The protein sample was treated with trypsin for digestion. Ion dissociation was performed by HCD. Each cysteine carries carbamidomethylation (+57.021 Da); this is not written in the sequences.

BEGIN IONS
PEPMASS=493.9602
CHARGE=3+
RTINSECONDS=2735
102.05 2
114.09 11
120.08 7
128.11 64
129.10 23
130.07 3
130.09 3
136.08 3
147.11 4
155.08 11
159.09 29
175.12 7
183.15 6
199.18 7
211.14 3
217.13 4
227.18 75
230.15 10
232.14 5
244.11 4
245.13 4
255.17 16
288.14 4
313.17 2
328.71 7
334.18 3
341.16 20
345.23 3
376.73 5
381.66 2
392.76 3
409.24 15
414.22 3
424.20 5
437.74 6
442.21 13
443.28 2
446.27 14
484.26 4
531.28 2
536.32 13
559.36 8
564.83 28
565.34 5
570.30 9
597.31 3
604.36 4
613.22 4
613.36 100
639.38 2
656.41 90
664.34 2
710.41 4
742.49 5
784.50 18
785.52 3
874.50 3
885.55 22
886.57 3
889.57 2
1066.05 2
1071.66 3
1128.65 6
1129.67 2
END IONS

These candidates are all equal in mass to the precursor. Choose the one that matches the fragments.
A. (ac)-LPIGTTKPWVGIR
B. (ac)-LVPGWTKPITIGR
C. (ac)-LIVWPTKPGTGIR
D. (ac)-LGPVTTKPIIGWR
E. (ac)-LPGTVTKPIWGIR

B: (ac)-LVPGWTKPITIGR. Totals of matched b and y ions: 2 for A, 17 for B, 3 for C, 3 for D and 2 for E.

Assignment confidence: 99%
Peak annotations: 128.11 -> a(1) | 155.08 -> int(PG) | 159.09 -> W immonium | 175.12 -> y(1) | 183.15 -> int(PI-CO) | 211.14 -> int(PI) | 227.18 -> a(2) | 230.15 -> int(TK) | 232.14 -> y(2) | 244.11 -> int(GW) | 255.17 -> b(2) | 288.14 -> int(WT) | 328.71 -> y(6)++ | 341.16 -> int(PGW) | 345.23 -> y(3) | 392.76 -> y(7)++ | 409.24 -> b(4) | 442.21 -> int(PGWT) | 443.28 -> y(8)++ | 446.27 -> y(4) | 536.32 -> y(9)++ | 559.36 -> y(5) | 564.83 -> y(10)++ | 570.30 -> int(PGWTK) | 604.36 -> y(11)-H2O++ | 613.36 -> y(11)++ | 639.38 -> y(6)-NH3 | 656.41 -> y(6) | 784.50 -> y(7) | 885.55 -> y(8) | 1128.65 -> y(10)